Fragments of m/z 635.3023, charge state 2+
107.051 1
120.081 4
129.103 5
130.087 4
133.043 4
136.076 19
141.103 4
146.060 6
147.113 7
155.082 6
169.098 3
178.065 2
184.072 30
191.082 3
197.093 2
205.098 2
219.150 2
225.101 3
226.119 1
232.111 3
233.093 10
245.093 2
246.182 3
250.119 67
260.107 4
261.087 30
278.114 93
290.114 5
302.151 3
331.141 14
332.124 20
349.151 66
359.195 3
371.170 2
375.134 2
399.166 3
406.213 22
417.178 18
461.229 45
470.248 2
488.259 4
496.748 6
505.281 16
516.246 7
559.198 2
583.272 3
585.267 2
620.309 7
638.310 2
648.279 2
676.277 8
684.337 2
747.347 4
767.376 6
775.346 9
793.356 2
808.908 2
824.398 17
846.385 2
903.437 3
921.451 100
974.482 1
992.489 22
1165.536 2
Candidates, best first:
1) NYAPGFDVC(+57.02)VK (99%)
Molecular formula: C57H84N14O17S; Mass error: +3.2 ppm; Backbone bonds with an ion: 9 of 10; Organism: Homo sapiens
Fragment matches: 120.081 immonium F; 129.103 y1-H2O; 130.087 y1-NH3; 133.043 immonium C(cam); 136.076 immonium Y; 141.103 internal-AP-CO; 147.113 y1; 155.082 internal-PG; 169.098 internal-AP; 205.098 internal-GF; 226.119 internal-APG; 246.182 y2; 250.119 a2; 260.107 b2-H2O; 261.087 b2-NH3; 278.114 b2; 302.151 internal-PGF; 331.141 b3-H2O; 332.124 b3-NH3; 349.151 b3; 375.134 internal-DVC(+57.02); 406.213 y3; 417.178 internal-PGFD; 461.229 y8²⁺; 488.259 y4-NH3; 496.748 y9²⁺; 505.281 y4; 516.246 internal-PGFDV; 620.309 y5; 676.277 internal-PGFDVC(+57.02); 767.376 y6; 824.398 y7; 846.385 b8-H2O; 903.437 y8-H2O; 921.451 y8; 974.482 y9-H2O; 992.489 y9

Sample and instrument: Species of origin: Homo sapiens. Ion dissociation was performed by HCD.